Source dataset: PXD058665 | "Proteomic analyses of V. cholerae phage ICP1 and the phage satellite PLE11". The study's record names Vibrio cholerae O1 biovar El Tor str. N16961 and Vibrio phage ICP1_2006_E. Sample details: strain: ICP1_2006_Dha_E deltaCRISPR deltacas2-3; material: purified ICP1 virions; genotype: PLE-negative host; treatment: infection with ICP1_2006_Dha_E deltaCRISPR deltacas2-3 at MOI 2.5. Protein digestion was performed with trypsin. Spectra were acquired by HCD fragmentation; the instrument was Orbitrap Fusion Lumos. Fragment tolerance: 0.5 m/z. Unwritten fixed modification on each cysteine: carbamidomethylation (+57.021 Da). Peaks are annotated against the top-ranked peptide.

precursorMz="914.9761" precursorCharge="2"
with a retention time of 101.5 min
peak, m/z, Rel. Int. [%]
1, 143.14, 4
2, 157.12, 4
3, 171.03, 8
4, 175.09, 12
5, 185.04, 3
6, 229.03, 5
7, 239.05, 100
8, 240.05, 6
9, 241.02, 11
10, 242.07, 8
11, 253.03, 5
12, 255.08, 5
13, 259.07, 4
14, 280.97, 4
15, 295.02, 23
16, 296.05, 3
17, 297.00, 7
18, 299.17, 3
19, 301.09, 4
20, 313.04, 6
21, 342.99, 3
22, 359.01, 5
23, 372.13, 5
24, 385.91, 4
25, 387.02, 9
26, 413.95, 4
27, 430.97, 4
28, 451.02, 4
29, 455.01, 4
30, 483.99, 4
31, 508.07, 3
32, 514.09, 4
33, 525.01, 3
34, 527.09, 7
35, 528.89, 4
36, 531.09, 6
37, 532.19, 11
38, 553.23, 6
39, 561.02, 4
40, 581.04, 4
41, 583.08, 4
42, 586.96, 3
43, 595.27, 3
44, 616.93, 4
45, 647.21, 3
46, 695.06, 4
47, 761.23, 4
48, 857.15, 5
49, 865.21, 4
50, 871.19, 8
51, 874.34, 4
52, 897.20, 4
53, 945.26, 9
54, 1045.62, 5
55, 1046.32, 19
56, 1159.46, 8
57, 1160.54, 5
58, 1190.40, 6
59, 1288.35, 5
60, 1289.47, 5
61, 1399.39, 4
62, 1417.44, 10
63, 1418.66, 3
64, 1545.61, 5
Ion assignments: 175.09 (y1 +R), 532.19 (y4 +ELN[Deamidated]), 647.21 (y5 +D), 761.23 (y6 +N), 874.34 (y7 +L), 945.26 (y8 +A), 1046.32 (y9 +T), 1159.46 (y10 +I), 1417.44 (y12 +EE), 1545.61 (y13 +Q), 171.03 (b2 +VA), 157.12 (y1-H2O), 514.09 (y4-H2O), 143.14 (a2), 1160.54 (y10 isotope)
Suggested sequence: VAIQEEITALNDELN[Deamidated]R (90%)
PTMs: deamidation on N15
Calculated mass: 1827.9214 Da
Error: +8.9 ppm
Matched intensity: 24%
Cleavages seen: 11 of 15
Order not shown by the fragments: V1-A2, E13-N15